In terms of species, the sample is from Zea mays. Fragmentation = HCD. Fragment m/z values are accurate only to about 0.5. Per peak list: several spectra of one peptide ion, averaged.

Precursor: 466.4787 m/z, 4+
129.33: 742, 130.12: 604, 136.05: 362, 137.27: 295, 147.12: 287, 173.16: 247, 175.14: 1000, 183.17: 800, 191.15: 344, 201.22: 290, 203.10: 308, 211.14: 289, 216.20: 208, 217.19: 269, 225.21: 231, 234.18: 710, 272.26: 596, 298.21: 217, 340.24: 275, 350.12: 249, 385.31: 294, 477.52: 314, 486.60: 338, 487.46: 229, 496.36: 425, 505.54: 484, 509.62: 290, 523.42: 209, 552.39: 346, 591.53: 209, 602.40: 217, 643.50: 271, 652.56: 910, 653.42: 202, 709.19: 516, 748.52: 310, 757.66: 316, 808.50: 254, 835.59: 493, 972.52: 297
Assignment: MAFPLSLMHSHDYVSK
Estimated probability: 99%
Calculated mass: 1861.8855 Da | Share of listed intensity explained: 53% | Stretches of unproven order: M1-A2, S6-L7, H11-D12, Y13-V14
Annotated peaks: 147.12 y1, 234.18 y2, 496.36 y4, 748.52 y6, 835.59 y7, 972.52 y8, 486.60 y8(2+), 552.39 y9(2+), 652.56 y11(2+), 709.19 y12(2+), 757.66 y13(2+), 505.54 y13(3+), 203.10 b2, 350.12 b3, 216.20 y2-H2O, 217.19 y2-NH3, 643.50 y11-H2O(2+), 175.14 a2, 136.05 Imm-Y